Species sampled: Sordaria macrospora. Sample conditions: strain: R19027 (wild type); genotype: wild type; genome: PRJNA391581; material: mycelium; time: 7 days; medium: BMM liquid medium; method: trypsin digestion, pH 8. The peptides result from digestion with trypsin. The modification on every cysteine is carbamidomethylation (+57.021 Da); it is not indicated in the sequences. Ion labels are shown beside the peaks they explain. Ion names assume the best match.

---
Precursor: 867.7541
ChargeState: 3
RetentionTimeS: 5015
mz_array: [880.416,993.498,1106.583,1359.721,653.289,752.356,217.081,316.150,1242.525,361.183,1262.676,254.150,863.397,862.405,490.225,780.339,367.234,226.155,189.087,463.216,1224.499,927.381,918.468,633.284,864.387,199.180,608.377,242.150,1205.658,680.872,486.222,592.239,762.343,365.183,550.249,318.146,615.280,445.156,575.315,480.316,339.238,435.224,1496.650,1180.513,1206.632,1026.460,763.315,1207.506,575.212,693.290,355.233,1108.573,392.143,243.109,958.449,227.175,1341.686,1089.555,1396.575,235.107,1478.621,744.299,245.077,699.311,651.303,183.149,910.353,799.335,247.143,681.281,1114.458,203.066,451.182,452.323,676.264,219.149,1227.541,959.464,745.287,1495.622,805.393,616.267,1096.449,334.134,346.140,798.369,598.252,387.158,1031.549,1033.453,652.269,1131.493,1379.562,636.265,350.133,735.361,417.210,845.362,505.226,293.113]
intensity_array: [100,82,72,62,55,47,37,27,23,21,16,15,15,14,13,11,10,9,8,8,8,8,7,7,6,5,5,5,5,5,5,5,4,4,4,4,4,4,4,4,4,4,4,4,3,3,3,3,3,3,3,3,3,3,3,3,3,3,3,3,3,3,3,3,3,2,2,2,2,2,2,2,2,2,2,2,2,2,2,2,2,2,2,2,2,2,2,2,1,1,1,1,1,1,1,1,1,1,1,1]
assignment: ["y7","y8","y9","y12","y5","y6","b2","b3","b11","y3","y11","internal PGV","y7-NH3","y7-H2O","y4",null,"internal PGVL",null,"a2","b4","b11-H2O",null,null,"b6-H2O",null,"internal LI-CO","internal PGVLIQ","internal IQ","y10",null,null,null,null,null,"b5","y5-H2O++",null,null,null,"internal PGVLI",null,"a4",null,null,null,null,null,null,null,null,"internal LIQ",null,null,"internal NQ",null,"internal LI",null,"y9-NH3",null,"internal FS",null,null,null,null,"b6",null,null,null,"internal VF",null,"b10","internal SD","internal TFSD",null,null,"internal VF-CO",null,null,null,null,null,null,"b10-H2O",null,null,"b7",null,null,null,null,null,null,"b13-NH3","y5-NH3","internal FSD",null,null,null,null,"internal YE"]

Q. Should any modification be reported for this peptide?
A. No, none.

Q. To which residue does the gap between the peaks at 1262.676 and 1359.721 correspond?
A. The match is proline (P): gap 97.045, residue mass 97.053.

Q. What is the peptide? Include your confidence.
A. SEVFSTFSDNQPGVLIQVYEGER (confident)

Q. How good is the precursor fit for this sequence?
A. Calculated m/z: 867.7538; error: +0.4 ppm.